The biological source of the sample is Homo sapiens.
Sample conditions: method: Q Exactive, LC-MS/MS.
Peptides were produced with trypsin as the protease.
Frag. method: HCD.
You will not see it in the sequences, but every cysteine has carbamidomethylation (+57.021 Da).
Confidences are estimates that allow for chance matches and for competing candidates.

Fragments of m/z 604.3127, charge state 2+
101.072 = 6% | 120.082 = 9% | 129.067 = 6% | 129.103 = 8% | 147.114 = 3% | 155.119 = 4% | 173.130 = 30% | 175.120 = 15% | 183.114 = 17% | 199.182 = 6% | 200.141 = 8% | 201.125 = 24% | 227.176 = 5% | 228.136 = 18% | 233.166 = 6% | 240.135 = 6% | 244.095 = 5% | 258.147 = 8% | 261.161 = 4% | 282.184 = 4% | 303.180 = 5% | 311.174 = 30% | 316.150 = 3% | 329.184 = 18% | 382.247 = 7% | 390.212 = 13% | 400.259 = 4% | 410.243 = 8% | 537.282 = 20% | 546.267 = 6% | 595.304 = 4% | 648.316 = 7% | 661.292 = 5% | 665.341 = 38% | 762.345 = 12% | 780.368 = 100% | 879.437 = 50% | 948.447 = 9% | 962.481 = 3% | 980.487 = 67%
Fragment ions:
101.072	a2
120.082	imm(F)
129.067	b2
173.130	internal VT-28
175.120	y1
183.114	internal VT-18
200.141	a3
201.125	internal VT
228.136	b3
240.135	internal GVT-18
244.095	internal DQ
258.147	internal GVT
303.180	y2
311.174	b4-18
316.150	internal TVD
329.184	b4
390.212	y3
410.243	b5-18
537.282	y4
595.304	parent-18^2+
648.316	y5-17
665.341	y5
780.368	y6
879.437	y7
962.481	y8-18
980.487	y8
Top hit: AGVTVDQFSQR
Estimated probability: 99%
Modifications: none; Chemical formula: C51H82N16O18; Theoretical neutral mass: 1206.5993 Da; Precursor error: +9.6 ppm; Intensity explained: 86%; Backbone bonds with an ion: 9 of 10; Protein match: FRAS1-related extracellular matrix protein 1 (FREM1, Q5H8C1); Protein positions: 942-952; Taxon: Homo sapiens; Precursor neutral mass: 1206.611 Da